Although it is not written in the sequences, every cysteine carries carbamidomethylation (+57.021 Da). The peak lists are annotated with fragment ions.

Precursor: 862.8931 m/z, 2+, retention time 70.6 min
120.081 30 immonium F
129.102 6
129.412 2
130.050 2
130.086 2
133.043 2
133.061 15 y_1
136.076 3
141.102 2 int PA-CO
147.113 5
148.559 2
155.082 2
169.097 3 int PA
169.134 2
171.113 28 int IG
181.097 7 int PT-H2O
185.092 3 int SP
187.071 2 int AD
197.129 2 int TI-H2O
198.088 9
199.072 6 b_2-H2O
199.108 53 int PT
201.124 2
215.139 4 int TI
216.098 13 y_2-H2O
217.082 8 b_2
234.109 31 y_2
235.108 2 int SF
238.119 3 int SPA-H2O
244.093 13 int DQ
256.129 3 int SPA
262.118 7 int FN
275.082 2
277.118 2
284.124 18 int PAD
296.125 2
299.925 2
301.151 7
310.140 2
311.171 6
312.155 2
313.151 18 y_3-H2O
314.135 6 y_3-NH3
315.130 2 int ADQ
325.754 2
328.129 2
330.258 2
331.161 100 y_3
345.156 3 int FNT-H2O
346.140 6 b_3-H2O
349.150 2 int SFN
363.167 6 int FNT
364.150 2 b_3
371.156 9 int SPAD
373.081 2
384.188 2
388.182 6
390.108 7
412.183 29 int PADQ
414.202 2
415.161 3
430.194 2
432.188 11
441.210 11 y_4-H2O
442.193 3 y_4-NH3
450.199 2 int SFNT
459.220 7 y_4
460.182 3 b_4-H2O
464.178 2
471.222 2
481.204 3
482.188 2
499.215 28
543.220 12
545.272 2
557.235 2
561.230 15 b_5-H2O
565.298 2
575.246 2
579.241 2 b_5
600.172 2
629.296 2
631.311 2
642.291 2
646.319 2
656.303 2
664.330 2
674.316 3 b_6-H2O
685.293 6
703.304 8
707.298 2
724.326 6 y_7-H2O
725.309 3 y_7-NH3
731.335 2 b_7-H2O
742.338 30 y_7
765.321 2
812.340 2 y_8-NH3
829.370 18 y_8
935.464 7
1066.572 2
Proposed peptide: ESFNTIGFSPADQPTN (very high, 99%)
PTMs: none | Chemical formula: C75H109N19O28 | Calculated monoisotopic mass: 1723.7689 Da | Error: +1.6 ppm | Explained intensity: 73% | Cleavages seen: 9 of 15 | Neutral mass: 1723.772 Da | Residues whose order the peaks leave open: E1-S2, N4-T5, I6-F8, P10-D12

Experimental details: For digestion, trypsin was used. Acquired on Q Exactive.